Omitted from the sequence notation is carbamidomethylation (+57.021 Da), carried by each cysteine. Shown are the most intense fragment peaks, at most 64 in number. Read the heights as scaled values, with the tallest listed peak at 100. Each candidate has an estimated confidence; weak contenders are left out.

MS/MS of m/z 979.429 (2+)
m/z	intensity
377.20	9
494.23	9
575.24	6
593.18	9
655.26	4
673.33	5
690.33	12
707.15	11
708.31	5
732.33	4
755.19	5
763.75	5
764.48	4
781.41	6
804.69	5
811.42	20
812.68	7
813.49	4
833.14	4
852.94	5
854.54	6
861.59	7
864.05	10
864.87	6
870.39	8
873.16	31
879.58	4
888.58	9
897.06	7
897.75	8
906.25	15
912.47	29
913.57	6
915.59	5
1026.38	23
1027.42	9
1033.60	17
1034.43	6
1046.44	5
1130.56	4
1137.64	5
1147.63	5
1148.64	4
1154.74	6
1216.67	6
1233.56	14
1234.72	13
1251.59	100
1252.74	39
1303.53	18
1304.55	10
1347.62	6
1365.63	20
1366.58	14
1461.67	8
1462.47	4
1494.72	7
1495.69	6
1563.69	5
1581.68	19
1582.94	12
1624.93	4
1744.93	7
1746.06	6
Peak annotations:
377.20 b3
575.24 b5-H2O
593.18 b5
655.26 y6
690.33 b6-NH3
707.15 b6
708.31 b6 iso1
811.42 y7
864.05 y15-H2O^2+
873.16 y15^2+
912.47 y8
913.57 y8 iso1
1026.38 y9
1027.42 y9 iso1
1046.44 b9
1130.56 b10-NH3
1147.63 b10
1148.64 b10 iso1
1233.56 y11-H2O
1234.72 y11-H2O iso1
1251.59 y11
1252.74 y11 iso1
1303.53 b11
1304.55 b11 iso1
1347.62 y12-H2O
1365.63 y12
1366.58 y12 iso1
1461.67 b13
1462.47 b13 iso1
1494.72 y13
1495.69 y13 iso1
1563.69 y14-H2O
1581.68 y14
1624.93 b14
1744.93 y15
1746.06 y15 iso1
First choice: NVYSENPQNTRGTYDAE - 0.99
Mods: none
Chemical formula: C81H120N24O33
Backbone bonds with an ion: 11 of 16
Protein's organism: Schizosaccharomyces pombe
Order not fixed by the main ion series: N1-V2, P7-Q8, G12-T13, D15-E17

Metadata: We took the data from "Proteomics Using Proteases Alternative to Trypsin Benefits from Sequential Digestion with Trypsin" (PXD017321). The analysed material came from Schizosaccharomyces pombe OY26. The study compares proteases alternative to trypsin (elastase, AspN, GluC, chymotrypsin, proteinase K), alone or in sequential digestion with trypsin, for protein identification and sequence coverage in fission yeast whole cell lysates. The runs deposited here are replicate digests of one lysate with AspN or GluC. Sample details: strain: oy26; material: whole cell lysate; extract: in-gel digest with GluC. Proteins were subjected to digestion with Glu-C. Instrument: LTQ Orbitrap Elite; fragmentation: CID. The fragment scans are low resolution (about ±0.5 m/z).